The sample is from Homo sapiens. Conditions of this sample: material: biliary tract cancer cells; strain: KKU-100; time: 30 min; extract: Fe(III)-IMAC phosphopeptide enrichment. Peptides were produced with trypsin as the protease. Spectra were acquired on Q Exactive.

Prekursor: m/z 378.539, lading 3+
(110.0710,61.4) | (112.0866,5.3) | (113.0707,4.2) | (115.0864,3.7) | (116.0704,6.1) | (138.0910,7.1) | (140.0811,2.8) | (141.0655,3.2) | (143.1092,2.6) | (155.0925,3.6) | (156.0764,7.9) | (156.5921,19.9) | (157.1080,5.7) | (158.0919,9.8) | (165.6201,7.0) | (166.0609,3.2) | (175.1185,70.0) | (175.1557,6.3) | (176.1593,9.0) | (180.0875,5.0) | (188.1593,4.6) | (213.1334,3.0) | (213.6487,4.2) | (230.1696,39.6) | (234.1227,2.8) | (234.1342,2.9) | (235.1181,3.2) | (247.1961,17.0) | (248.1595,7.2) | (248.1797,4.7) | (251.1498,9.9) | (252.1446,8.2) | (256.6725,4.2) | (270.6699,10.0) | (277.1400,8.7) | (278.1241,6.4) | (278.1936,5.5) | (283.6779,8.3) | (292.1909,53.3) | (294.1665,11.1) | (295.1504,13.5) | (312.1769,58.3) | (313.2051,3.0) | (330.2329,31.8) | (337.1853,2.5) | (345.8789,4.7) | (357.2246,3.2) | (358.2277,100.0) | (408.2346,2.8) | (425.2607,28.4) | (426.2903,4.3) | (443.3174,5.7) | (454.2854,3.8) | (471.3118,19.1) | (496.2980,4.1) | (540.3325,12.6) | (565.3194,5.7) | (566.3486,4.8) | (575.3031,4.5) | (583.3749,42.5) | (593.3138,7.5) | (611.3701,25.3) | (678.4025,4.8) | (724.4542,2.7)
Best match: [TMT6plex]-QLS[Phospho]ALHR
Confidence: high, 99%
Mods: a TMT 6/10/11-plex tag on the N-terminus and phosphorylation on S3
Chemical formula: C43[13C]4H82N14[15N]O15P
Share of listed intensity explained: 65%
Cleavages seen: 6 of 6
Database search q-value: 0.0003
Source protein: Large ribosomal subunit protein eL15 (RPL15, P61313)
Position in protein: 32-38
Precursor neutral mass: 1132.595 Da
Residues whose order the peaks leave open: none
What each peak is: imm. H at 110.0710 | imm. R-NH3 at 112.0866 | y2++ at 156.5921 | y1-H2O at 157.1080 | y1-NH3 at 158.0919 | y1 at 175.1185 | y3++ at 213.1334 | tag ion at 230.1696 | internal LH at 251.1498 | y2-H2O at 294.1665 | y2-NH3 at 295.1504 | y2 at 312.1769 | a1 at 330.2329 | parent-H3PO4+++ at 345.8789 | b1 at 358.2277 | y3-NH3 at 408.2346 | y3 at 425.2607 | a2 at 443.3174 | b2-NH3 at 454.2854 | b2 at 471.3118 | y4 at 496.2980 | b3-H3PO4 at 540.3325 | y5-H3PO4 at 565.3194 | b4-H3PO4 at 611.3701 | y6-H3PO4 at 678.4025 | b5-H3PO4 at 724.4542